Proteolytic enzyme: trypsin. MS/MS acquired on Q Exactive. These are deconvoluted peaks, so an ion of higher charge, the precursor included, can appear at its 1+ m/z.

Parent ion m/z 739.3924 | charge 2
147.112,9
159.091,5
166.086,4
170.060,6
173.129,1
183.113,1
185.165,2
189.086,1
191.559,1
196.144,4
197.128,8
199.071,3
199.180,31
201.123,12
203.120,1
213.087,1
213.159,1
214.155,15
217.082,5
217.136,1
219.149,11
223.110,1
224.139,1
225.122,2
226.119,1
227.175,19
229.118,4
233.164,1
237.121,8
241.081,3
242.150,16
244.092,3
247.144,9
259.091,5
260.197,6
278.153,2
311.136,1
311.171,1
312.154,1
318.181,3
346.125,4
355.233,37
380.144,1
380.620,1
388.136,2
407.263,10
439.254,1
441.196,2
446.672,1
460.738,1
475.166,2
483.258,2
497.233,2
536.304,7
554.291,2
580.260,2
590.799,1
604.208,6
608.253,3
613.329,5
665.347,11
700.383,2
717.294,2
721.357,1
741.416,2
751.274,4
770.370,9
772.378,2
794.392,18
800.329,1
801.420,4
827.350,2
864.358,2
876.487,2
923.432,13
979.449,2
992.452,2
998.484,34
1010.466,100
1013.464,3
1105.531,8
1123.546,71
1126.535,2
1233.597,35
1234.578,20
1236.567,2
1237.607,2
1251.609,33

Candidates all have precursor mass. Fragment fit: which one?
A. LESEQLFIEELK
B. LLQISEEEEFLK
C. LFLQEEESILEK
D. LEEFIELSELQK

It is B, LLQISEEEEFLK. Matching the b and y ions to the spectrum gives 2 for A, 12 for B, 1 for C and 1 for D.

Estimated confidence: 99%
Explained peaks: [(147.112, "y1"), (260.197, "y2"), (407.263, "y3"), (536.304, "y4"), (665.347, "y5"), (794.392, "y6"), (923.432, "y7"), (1010.466, "y8"), (1123.546, "y9"), (1251.609, "y10"), (227.175, "b2"), (355.233, "b3"), (992.452, "y8-H2O"), (1105.531, "y9-H2O"), (1233.597, "y10-H2O"), (1234.578, "y10-NH3"), (199.180, "a2"), (173.129, "internal-IS-CO"), (183.113, "internal-IS-H2O"), (189.086, "internal-SE-CO"), (199.071, "internal-SE-H2O"), (201.123, "internal-IS"), (214.155, "internal-LQ-CO"), (217.082, "internal-SE"), (241.081, "internal-EE-H2O"), (242.150, "internal-LQ"), (259.091, "internal-EE"), (346.125, "internal-SEE"), (388.136, "internal-EEE"), (475.166, "internal-SEEE")]